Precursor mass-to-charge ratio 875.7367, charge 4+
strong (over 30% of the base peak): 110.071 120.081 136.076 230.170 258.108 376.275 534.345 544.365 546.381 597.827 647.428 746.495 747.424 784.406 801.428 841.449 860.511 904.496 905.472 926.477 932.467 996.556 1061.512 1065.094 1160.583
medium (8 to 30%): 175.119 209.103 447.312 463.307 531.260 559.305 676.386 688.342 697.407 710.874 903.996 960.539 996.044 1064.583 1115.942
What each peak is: 376.275 = y1 +K(+229.16), 447.312 = y2 +A, 903.996 = y12^2, 960.539 = y13^2 +L, 1064.583 = y15^2 +HA, 676.386 = b4, 747.424 = b5 +A, 860.511 = b6 +L, 110.071 = immonium H, 120.081 = immonium F, 230.170 = tag ion, 904.496 = y12^2 M+1, 1065.094 = y15^2 M+1
Putative IDs: {"(+229.16)-VEFAALQEALAHALTEK(+229.16)EGTDQELAK(+229.16)": "fairly confident, 90%"}
Formula: C147[13C]12H258N35[15N]3O49; Precursor mass error: -0.0 ppm; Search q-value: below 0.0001; Taxon: Mus musculus

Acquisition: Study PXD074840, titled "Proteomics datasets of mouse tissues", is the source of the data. Sample source (organism): Mus musculus. Sample details: strain: C57BL/6N; sex: male and female mixed in TMT set. The proteins underwent trypsin digestion. The instrument in this experiment was Orbitrap Exploris 240; ions were fragmented by HCD.